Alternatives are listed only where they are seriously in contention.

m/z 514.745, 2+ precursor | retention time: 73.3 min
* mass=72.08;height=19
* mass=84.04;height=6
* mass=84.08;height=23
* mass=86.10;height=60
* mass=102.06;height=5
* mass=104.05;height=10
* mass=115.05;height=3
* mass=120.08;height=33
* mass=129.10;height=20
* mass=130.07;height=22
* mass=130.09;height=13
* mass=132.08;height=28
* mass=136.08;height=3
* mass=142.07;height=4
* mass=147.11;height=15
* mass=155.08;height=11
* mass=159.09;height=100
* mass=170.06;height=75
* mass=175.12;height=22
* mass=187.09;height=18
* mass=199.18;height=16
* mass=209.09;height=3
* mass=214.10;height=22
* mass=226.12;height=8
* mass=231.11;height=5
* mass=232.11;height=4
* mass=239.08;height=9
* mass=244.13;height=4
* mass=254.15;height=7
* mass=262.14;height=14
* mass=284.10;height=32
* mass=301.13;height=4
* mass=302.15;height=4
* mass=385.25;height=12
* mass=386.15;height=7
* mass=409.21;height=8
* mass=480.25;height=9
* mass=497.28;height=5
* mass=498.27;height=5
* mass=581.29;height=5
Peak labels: 147.11: y(1)+ +K, 262.14: y(2)+ +D, 409.21: y(3)+ +F, 480.25: y(4)+ +A, 581.29: y(5)+ +T, 301.13: b(2)+ +WN, 129.10: y(1)-H2O+, 130.09: y(1)-NH3+, 244.13: y(2)-H2O+, 232.11: y(4)-NH3++, 284.10: b(2)-NH3+, 84.08: Imm-K-NH3, 120.08: Imm-F, 159.09: Imm-W
Best match: WNFTAFDK
Certainty: very strong
Other contenders: none in contention
Monoisotopic mass: 1027.4763 Da | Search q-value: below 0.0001 | Organism: Priestia megaterium | Order taken from the database: W1-N2

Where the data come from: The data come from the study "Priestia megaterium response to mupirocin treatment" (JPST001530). The biological source of the sample is Priestia megaterium NBRC 15308 = ATCC 14581. The sample: strain: NBRC 15308 (ATCC 14581). The sample was digested using trypsin. Data acquired on Q Exactive.